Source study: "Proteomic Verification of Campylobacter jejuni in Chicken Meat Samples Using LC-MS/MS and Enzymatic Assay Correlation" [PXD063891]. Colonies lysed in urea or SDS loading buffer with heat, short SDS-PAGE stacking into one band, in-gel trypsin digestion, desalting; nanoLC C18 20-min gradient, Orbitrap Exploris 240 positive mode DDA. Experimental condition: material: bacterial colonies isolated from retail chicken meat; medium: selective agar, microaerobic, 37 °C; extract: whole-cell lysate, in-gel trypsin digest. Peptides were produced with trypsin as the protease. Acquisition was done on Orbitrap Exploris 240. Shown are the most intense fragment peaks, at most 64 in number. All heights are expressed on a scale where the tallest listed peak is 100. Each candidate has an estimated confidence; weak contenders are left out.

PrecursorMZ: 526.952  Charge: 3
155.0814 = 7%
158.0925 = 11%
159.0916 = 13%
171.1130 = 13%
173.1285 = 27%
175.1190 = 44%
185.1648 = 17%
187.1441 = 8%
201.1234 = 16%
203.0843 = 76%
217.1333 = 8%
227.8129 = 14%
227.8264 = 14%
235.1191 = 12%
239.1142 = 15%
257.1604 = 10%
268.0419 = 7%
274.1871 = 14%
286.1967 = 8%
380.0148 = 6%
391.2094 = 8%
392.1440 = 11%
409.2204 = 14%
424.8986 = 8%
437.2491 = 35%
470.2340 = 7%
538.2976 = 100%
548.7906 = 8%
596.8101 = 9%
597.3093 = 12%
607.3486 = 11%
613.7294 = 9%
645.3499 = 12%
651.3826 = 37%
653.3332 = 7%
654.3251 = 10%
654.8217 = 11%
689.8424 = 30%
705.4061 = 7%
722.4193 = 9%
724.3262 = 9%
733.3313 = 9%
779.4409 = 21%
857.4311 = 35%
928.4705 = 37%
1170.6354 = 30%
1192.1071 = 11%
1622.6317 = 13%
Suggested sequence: VATHPFFGALTYVR (confident, 99%)
Mods: none
Formula: C76H111N19O18
Monoisotopic mass: 1577.8354 Da
Explained intensity: 53%
Neutral mass: 1577.834 Da
Ions assigned:
155.0814 = 7% <?>
158.0925 = 11% <y1-NH3>
159.0916 = 13% <?>
171.1130 = 13% <b2>
173.1285 = 27% <?>
175.1190 = 44% <y1>
185.1648 = 17% <?>
187.1441 = 8% <?>
201.1234 = 16% <?>
203.0843 = 76% <?>
217.1333 = 8% <?>
227.8129 = 14% <?>
227.8264 = 14% <?>
235.1191 = 12% <int HP>
239.1142 = 15% <int TH>
257.1604 = 10% <y2-NH3>
268.0419 = 7% <?>
274.1871 = 14% <y2>
286.1967 = 8% <?>
380.0148 = 6% <?>
391.2094 = 8% <b4-H2O>
392.1440 = 11% <?>
409.2204 = 14% <b4>
424.8986 = 8% <?>
437.2491 = 35% <y3>
470.2340 = 7% <?>
538.2976 = 100% <y4>
548.7906 = 8% <?>
596.8101 = 9% <?>
597.3093 = 12% <?>
607.3486 = 11% <?>
613.7294 = 9% <?>
645.3499 = 12% <y11-H2O^2+>
651.3826 = 37% <y5>
653.3332 = 7% <?>
654.3251 = 10% <?>
654.8217 = 11% <?>
689.8424 = 30% <?>
705.4061 = 7% <?>
722.4193 = 9% <y6>
724.3262 = 9% <?>
733.3313 = 9% <?>
779.4409 = 21% <y7>
857.4311 = 35% <b8>
928.4705 = 37% <b9>
1170.6354 = 30% <y10>
1192.1071 = 11% <?>
1622.6317 = 13% <?>